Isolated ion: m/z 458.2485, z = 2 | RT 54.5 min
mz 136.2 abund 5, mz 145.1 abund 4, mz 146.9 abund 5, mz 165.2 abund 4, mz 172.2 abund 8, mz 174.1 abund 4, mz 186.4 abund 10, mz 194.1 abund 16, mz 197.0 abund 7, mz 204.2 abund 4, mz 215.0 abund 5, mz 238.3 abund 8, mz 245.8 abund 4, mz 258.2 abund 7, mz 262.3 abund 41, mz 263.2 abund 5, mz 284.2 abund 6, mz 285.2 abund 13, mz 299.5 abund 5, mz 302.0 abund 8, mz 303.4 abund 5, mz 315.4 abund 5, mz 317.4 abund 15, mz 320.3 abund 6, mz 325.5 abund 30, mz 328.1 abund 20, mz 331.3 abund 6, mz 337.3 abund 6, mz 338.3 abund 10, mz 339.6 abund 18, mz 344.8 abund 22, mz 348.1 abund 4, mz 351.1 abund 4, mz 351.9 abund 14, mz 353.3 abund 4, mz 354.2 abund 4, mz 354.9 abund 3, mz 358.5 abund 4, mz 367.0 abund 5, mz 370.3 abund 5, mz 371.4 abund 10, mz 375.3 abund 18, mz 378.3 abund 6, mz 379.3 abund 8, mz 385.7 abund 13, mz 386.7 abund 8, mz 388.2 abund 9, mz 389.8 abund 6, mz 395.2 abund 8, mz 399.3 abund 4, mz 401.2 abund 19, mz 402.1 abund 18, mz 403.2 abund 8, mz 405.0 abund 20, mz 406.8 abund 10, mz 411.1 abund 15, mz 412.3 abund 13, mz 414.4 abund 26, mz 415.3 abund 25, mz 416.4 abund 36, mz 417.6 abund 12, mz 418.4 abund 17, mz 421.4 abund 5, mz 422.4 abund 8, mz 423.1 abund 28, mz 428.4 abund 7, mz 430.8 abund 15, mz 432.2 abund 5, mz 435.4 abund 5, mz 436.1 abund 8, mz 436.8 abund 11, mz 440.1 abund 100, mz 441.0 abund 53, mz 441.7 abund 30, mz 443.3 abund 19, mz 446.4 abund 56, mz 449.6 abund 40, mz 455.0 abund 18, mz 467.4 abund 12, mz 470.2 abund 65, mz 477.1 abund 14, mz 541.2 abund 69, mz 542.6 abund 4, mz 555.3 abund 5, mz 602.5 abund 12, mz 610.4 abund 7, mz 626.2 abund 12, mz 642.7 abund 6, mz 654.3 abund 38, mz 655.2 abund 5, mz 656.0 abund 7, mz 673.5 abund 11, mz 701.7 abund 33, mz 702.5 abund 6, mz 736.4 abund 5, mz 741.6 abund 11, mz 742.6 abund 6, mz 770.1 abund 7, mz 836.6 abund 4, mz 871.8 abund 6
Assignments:
262.3  y2
375.3  y3
446.4  y4
328.1  b4
399.3  b5
470.2  b6
541.2  b7
654.3  b8
449.6  parent-H2O^2
655.2  b8+i
Leading candidate: ANAAAAALDK
Confidence: moderate, 70%
Other possibilities: none of these (very low, 30%)
Neutral mass: 914.482 Da

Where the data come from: Organism(s): Homo sapiens. Recorded for this sample: strain: HEK293T; material: Flag-immunopurified G6PD from cells; genotype: G6PD site-specific acetyl-lysine K95; extract: in-gel trypsin digest of G6PD band. The digest was prepared with trypsin. The peptide ions were fragmented by CID; the mass spectrometer was LTQ Orbitrap. Expect fragment mass errors of up to 0.5 m/z.